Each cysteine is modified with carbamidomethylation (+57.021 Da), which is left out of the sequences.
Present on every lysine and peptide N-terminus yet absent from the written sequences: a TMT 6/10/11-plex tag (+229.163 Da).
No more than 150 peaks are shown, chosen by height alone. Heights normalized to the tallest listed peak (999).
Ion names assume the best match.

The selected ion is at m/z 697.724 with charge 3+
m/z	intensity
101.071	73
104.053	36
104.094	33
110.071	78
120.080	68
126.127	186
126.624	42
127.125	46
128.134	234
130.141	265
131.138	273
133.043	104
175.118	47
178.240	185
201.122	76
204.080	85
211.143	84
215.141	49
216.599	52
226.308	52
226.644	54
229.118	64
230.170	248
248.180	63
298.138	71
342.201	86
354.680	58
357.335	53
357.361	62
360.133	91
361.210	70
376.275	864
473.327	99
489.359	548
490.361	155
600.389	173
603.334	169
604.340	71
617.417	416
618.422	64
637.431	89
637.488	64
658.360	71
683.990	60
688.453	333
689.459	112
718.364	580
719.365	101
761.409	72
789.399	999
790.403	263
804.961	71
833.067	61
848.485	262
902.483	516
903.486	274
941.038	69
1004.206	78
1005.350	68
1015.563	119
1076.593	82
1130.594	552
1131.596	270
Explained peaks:
mz,ion
376.275,y1+
489.359,y2+
617.417,y3+
688.453,y4+
848.485,y5+
1076.593,y7+
361.210,b1+
603.334,b3+
718.364,b4+
789.399,b5+
902.483,b6+
1015.563,b7+
1130.594,b8+
600.389,y3-NH3+
761.409,a5+
201.122,int(LD-CO)
229.118,int(LD)
342.201,int(ILD)
360.133,int(CAQ)
101.071,Imm-Q
104.053,Imm-M
133.043,Imm-C(cam)
230.170,tag ion
126.127,tag reporter
127.125,tag reporter
128.134,tag reporter
130.141,tag reporter
131.138,tag reporter
490.361,y2+ M+1
604.340,b3+ M+1
618.422,y3+ M+1
689.459,y4+ M+1
719.365,b4+ M+1
790.403,b5+ M+1
903.486,b6+ M+1
1131.596,b8+ M+1
Interpretation: MIEN(+0.98)AILDLCAQLK (0.99)
Molecular formula: C86[13C]8H161N19[15N]2O27S2
Explained intensity: 83%
Bonds covered: 12 of 13
Taxon: Felis catus
Residues the ladder does not order: I2-E3

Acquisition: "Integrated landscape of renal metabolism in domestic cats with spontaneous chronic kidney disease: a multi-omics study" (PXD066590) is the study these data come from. Sample from Felis catus. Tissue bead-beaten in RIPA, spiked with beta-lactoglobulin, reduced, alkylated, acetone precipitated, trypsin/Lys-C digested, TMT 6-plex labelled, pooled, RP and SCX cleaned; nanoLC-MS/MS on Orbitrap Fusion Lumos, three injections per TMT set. Recorded for this sample: material: kidney cortex. Peptides were produced with trypsin as the protease. Instrument | Orbitrap Fusion Lumos.